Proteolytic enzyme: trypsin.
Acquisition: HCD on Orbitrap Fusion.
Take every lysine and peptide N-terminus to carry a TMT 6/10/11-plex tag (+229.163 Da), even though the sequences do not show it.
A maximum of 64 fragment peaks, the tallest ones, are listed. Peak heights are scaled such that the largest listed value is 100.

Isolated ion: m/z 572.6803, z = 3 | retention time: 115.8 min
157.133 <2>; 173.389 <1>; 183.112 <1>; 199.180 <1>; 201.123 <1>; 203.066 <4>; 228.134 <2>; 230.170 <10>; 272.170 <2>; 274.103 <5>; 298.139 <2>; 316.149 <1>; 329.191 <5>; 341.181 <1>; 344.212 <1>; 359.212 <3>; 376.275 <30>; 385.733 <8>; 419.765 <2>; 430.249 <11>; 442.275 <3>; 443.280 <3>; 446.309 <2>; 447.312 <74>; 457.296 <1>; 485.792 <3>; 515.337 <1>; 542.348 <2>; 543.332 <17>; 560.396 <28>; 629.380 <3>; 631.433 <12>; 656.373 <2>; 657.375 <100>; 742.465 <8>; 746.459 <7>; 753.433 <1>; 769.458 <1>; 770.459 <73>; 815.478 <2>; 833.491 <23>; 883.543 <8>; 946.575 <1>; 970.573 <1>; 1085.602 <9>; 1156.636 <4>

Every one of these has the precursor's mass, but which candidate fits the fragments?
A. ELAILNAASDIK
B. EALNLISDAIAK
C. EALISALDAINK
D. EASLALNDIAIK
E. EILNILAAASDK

B (EALNLISDAIAK).

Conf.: very high, 99%
Ions assigned: {"y1": 376.28, "y2": 447.31, "y3": 560.40, "y4": 631.43, "y5": 746.46, "y6": 833.49, "y7": 946.58, "b1": 359.21, "b2": 430.25, "b3": 543.33, "b4": 657.38, "b5": 770.46, "b6": 883.54, "b7": 970.57, "b8": 1085.60, "b9": 1156.64, "y6-H2O": 815.48, "b5-NH3": 753.43, "a3": 515.34, "a4": 629.38, "a5": 742.47, "internal IS-H2O": 183.11, "internal IS": 201.12, "internal SD": 203.07, "internal LN": 228.13, "internal SDA": 274.10, "internal ISD-H2O": 298.14, "internal ISD": 316.15, "whole tag": 230.17}